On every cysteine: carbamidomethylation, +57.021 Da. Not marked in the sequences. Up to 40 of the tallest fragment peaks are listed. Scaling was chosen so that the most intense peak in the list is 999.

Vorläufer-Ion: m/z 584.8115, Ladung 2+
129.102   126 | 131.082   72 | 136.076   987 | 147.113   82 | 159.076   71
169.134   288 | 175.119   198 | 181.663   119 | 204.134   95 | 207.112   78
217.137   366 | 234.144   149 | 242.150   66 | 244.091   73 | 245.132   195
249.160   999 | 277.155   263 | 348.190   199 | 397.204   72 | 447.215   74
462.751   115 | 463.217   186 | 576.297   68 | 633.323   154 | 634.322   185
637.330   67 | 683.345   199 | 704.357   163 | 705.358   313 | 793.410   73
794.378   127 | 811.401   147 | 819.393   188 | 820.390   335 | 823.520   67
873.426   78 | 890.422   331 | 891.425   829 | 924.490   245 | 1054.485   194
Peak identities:
y1-H2O 129.102
y1 147.113
y2 204.134
a2 217.137
b2 245.132
y7-H2O++ 397.204
y4 447.215
y8++ 462.751
p-NH3++ 576.297
y6 683.345
y7-NH3 794.378
y7 811.401
y8 924.490
Suggested sequence: LMLQVHNEGK [confident, 99%]
Modified residues: none
Formula: C50H85N15O15S
Calculated mass: 1167.6070 Da
Cleavages seen: 6 of 9
Neutral mass: 1167.608 Da
Order taken from the database: L1-M2, V5-H6, N7-E8
Likely co-fragmented peptide: LYADAGLDNSK (2+, m/z 583.79): y2 234.144, b2 277.155, b3 348.190, b4 463.217, y6 633.323, b7 704.357, b8 819.393, y9 890.422

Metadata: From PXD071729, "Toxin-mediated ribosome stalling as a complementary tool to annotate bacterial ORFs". Sample organism: Mycobacterium tuberculosis H37Rv. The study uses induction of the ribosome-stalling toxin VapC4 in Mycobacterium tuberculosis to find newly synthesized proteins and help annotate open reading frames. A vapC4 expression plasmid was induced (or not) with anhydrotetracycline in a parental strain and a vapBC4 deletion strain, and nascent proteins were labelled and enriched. Proteins were subjected to digestion with trypsin. The spectra were recorded on Orbitrap Eclipse.